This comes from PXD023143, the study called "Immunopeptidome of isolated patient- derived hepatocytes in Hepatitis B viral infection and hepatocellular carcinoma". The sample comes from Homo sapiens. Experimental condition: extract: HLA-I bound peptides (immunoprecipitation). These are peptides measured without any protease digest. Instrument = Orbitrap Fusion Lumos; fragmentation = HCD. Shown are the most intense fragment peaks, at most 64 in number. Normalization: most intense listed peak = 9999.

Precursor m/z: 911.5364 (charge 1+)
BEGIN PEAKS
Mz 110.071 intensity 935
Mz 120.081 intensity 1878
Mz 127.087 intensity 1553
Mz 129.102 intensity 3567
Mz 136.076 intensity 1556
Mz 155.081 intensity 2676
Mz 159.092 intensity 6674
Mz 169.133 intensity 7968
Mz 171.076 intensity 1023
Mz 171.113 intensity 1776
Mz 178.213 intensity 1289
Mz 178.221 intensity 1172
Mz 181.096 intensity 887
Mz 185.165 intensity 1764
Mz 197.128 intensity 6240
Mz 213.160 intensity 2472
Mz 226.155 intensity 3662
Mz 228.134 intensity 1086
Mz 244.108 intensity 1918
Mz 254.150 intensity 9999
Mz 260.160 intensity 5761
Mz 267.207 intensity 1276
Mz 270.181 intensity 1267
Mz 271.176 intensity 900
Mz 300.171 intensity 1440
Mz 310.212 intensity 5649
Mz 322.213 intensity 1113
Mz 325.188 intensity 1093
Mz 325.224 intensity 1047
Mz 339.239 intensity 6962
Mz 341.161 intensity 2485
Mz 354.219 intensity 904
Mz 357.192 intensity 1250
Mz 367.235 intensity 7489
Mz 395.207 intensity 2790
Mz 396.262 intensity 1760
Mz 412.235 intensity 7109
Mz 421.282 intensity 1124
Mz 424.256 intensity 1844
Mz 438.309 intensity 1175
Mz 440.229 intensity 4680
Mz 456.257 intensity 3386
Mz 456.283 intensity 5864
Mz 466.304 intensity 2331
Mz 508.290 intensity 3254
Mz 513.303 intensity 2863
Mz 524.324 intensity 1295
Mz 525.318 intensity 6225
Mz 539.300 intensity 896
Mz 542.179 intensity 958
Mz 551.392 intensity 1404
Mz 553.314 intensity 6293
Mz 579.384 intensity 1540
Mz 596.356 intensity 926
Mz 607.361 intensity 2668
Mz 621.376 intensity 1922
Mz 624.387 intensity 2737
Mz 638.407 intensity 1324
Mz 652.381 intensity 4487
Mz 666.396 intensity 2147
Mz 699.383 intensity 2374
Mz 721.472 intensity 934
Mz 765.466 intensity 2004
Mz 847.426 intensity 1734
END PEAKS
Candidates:
1. VLWGPVLGA (99%)
Precursor error: +1.6 ppm
Explained intensity: 48%
Bonds covered: 6 of 8
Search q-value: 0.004
Residues whose order the peaks leave open: V1-L2, G8-A9
Peak annotations:
159.092 → immonium W
185.165 → a2+
213.160 → b2+
254.150 → internal-GPV
260.160 → y3+
270.181 → internal-VLG
310.212 → internal-PVL
341.161 → internal-WGP
357.192 → internal-LWG
367.235 → internal-GPVL
440.229 → internal-WGPV
456.257 → b4+
456.283 → y5+
513.303 → y6+
525.318 → a5+
553.314 → b5+
624.387 → a6+
652.381 → b6+
699.383 → y7+
765.466 → b7+